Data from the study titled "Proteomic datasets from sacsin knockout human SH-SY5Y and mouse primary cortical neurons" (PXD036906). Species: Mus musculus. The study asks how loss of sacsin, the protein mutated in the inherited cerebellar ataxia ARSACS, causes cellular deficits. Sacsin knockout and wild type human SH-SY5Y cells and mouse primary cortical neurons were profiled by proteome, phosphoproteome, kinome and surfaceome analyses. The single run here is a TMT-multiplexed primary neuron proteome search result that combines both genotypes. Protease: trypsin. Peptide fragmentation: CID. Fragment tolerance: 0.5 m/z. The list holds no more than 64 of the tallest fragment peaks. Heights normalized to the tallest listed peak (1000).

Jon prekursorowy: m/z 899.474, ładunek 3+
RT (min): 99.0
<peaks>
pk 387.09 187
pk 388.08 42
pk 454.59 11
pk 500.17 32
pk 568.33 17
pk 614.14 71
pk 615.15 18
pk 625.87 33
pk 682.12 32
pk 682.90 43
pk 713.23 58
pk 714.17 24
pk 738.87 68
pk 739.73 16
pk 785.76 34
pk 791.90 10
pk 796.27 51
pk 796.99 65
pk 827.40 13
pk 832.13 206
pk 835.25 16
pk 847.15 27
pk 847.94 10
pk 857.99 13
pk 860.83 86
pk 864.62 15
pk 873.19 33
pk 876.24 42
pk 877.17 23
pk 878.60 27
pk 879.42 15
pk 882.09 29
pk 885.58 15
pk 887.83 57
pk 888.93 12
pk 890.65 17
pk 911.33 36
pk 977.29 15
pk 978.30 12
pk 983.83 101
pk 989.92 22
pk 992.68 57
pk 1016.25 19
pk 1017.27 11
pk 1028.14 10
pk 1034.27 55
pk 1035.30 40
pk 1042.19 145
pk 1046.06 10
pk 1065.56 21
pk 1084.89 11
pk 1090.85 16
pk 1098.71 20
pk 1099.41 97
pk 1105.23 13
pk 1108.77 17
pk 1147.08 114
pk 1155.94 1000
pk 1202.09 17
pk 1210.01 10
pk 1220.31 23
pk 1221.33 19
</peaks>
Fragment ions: 387.09: y3, 500.17: y4, 614.14: y5, 713.23: y6, 876.24: y7, 1034.27: y9, 1220.31: y11, 625.87: b9^2, 738.87: b11^2, 796.27: b12^2, 832.13: b13^2, 860.83: b14^2, 1042.19: b17^2, 1099.41: b18^2, 1155.94: b19^2, 983.83: b16-17^2 or b16-18^2, 1147.08: b19-17^2 or b19-18^2, 615.15: y5+i, 714.17: y6+i, 877.17: y7+i, 1035.30: y9+i, 1221.33: y11+i
Call: [TMT6plex]-EGHIEIVQDLLDAGTYVNIPDR
Posterior probability: 0.99
Molecular formula: C116[13C]4H191N30[15N]O39
Matched intensity: 74%
Neutral mass: 2695.400 Da
Residues whose order the peaks leave open: E1-D9, P20-R22